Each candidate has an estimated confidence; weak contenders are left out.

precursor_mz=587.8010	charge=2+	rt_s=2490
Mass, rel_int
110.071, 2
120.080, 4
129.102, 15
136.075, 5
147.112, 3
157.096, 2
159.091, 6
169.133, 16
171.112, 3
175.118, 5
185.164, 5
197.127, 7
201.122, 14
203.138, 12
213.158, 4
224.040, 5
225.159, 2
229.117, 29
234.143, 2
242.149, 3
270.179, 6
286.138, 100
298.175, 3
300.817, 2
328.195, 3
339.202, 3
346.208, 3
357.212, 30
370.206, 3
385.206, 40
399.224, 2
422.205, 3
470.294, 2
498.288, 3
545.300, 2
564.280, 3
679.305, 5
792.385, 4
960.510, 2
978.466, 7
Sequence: PVWLDAAGMSK (prob. 95%)
PTMs: none | Monoisotopic mass: 1173.5852 Da | Mass error: +1.9 ppm | Backbone bonds with an ion: 7 of 10 | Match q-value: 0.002 | Order not shown by the fragments: P1-V2, G8-M9
Peak identities:
a(2)	169.133
y(1)-18	129.102
y(9)	978.466
b(2)	197.127
Imm-W	159.091
y(7)	679.305
y(8)	792.385
y(4)	422.205
y(6)	564.280
y(1)	147.112
y(2)	234.143

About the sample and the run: Digestion of the proteins employed trypsin. Note that the instrument was Q Exactive HF.